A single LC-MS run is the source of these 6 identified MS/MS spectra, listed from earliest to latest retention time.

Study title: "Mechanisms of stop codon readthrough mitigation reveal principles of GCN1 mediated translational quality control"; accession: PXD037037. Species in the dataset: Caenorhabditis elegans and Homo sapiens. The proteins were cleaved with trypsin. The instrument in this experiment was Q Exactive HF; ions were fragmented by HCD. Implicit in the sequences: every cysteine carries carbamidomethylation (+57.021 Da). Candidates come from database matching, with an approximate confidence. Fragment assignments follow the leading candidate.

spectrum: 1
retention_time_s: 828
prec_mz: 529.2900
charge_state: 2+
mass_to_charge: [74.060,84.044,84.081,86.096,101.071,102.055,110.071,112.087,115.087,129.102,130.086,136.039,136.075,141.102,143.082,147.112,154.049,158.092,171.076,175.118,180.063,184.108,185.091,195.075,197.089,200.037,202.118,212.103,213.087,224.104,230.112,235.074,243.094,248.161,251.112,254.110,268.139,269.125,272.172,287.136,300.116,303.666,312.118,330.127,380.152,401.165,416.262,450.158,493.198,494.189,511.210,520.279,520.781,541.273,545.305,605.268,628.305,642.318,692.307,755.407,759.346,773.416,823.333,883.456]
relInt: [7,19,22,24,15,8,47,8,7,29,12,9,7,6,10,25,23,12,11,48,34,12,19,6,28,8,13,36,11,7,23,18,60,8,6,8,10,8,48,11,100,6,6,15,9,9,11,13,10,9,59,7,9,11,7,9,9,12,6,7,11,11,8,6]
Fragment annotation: 175.118 is y1 | 416.262 is y3 | 545.305 is y4 | 773.416 is y6 | 642.318 is b5 | 755.407 is b6 | 883.456 is b7 | 158.092 is y1-NH3 | 268.139 is b2-NH3 | 101.071 is a1 | 520.781 is p-NH3(2+) | 84.044 is immonium E-H2O | 86.096 is immonium L/I | 102.055 is immonium E | 112.087 is immonium R-NH3
Possible peptides:
* QRVEELQR (confidence 98%)
Modified residues: none; Species: Homo sapiens; Neutral mass: 1056.565 Da

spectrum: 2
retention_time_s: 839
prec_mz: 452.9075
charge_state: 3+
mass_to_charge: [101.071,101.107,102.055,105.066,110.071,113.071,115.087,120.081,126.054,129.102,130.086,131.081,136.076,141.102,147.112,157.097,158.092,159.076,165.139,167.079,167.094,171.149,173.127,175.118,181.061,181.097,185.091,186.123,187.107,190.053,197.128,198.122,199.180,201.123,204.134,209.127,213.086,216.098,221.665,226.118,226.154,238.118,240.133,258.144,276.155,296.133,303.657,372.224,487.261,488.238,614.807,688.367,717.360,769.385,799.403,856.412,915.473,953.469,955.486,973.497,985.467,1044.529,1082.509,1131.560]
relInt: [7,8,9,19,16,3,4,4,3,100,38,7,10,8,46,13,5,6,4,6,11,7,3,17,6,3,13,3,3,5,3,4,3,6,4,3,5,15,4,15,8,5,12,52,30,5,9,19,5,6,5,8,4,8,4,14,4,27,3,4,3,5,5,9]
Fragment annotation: 147.112 is y1 | 276.155 is y2 | 488.238 is y4 | 973.497 is y8 | 1044.529 is y9 | 1131.560 is y10 | 614.807 is y11(2+) | 226.154 is b2 | 157.097 is b3(2+) | 129.102 is y1-H2O | 130.086 is y1-NH3 | 258.144 is y2-H2O | 955.486 is y8-H2O | 209.127 is b2-NH3 | 101.107 is a1 | 102.055 is immonium E
Possible peptides:
* KPSASERLPDEK (confidence 99%)
Modified residues: none; Species: Homo sapiens; Neutral mass: 1355.701 Da

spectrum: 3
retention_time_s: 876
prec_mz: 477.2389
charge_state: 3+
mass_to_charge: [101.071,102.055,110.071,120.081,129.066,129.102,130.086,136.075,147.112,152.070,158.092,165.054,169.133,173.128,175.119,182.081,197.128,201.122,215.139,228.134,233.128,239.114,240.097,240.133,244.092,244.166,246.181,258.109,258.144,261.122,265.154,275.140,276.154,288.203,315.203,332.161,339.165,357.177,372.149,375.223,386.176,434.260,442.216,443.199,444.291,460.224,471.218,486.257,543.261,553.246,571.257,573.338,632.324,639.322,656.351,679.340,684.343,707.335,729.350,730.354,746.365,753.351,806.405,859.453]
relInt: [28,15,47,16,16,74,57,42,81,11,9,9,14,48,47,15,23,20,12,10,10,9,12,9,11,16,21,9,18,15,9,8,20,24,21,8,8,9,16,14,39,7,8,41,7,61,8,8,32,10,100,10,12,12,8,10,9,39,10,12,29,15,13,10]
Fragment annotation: 147.112 is y1 | 276.154 is y2 | 375.223 is y3 | 632.324 is y5 | 746.365 is y6 | 859.453 is y7 | 386.176 is b4 | 443.199 is b5 | 571.257 is b6 | 684.343 is b7 | 129.102 is y1-H2O | 130.086 is y1-NH3 | 258.144 is y2-H2O | 486.257 is y4-NH3 | 553.246 is b6-H2O | 543.261 is a6 | 656.351 is a7 | 339.165 is internal INE-H2O | 357.177 is internal INE | 372.149 is internal NEQ | 471.218 is internal NEQV | 101.071 is immonium Q | 102.055 is immonium E
Possible peptides:
* RGGDGQINEQVEK (confidence 99%)
Modified residues: none; Species: Homo sapiens; Neutral mass: 1428.695 Da

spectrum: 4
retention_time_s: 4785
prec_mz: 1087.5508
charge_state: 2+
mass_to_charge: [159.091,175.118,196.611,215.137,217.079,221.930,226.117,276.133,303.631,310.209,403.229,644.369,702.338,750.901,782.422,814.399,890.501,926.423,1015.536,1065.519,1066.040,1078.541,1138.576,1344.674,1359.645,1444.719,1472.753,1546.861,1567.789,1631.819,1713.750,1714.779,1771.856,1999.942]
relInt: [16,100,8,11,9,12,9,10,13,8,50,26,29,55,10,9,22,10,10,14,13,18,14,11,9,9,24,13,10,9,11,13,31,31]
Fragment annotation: 175.118 is y1 | 403.229 is y3 | 702.338 is y6 | 1015.536 is y9 | 1344.674 is y12 | 750.901 is y13(2+) | 217.079 is b2 | 1359.645 is b12 | 1472.753 is b13 | 1771.856 is b16 | 1999.942 is b18 | 1078.541 is p-H2O(2+) | 215.137 is internal LT
Possible peptides:
* SEQLTDRSEISLLPSDIDR (confidence 90%)
Modified residues: none; Species: Homo sapiens; Neutral mass: 2173.087 Da

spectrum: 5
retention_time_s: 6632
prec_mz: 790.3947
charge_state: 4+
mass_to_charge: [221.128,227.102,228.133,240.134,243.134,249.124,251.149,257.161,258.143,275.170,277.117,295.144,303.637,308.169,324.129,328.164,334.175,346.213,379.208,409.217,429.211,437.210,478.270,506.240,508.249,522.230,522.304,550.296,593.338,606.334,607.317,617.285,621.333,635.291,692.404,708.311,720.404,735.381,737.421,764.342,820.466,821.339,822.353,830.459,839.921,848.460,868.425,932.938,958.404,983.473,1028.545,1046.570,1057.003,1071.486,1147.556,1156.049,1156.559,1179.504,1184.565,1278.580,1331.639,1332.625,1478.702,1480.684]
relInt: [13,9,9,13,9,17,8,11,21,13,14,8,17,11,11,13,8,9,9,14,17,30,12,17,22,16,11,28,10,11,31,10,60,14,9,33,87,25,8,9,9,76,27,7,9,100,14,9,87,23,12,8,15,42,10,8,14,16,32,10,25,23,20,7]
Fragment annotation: 275.170 is y2 | 346.213 is y3 | 506.240 is y4 | 635.291 is y5 | 821.339 is y7 | 958.404 is y8 | 1071.486 is y9 | 1184.565 is y10 | 1331.639 is y11 | 1478.702 is y12 | 839.921 is y14(2+) | 868.425 is y15(2+) | 932.938 is y16(2+) | 983.473 is y17(2+) | 1057.003 is y18(2+) | 1156.049 is y20(2+) | 243.134 is b2 | 437.210 is b4 | 550.296 is b5 | 621.333 is b6 | 720.404 is b7 | 848.460 is b8 | 1046.570 is b10 | 257.161 is y2-H2O | 258.143 is y2-NH3 | 1147.556 is y20-NH3(2+) | 830.459 is b8-H2O | 1028.545 is b10-H2O | 409.217 is a4 | 522.304 is a5 | 593.338 is a6 | 692.404 is a7 | 820.466 is a8 | 221.128 is internal TF-CO | 228.133 is internal VQ | 249.124 is internal TF | 251.149 is internal HL | 295.144 is internal FF | 308.169 is internal GHL | 324.129 is internal EGH | 379.208 is internal GHLA | 1156.559 is y20(2+) 13C
Possible peptides:
* IEGHLAVQPTFTEGSLFFLLHGEECAQK (confidence 99%)
Modified residues: only the fixed ones; Species: Homo sapiens; Neutral mass: 3157.550 Da

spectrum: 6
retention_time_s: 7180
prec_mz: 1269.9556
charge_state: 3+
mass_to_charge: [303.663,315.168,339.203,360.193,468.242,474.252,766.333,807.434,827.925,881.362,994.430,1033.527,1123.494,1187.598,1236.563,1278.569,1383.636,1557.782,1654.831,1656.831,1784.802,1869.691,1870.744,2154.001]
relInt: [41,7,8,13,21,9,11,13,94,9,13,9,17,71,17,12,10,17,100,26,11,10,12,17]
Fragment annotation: 807.434 is y7 | 1033.527 is y9 | 1187.598 is y11 | 1557.782 is y15 | 1654.831 is y16 | 827.925 is y16(2+) | 766.333 is b7 | 881.362 is b8 | 994.430 is b9 | 1123.494 is b10 | 1236.563 is b11 | 1383.636 is b12 | 1784.802 is b16 | 2154.001 is b19 | 339.203 is internal LQP | 468.242 is internal PPTTA
Possible peptides:
* GHEVEDVDLELFNTSVQLQPPTTAPGPETAAFIER (confidence 90%)
Modified residues: none; Species: Homo sapiens; Neutral mass: 3806.845 Da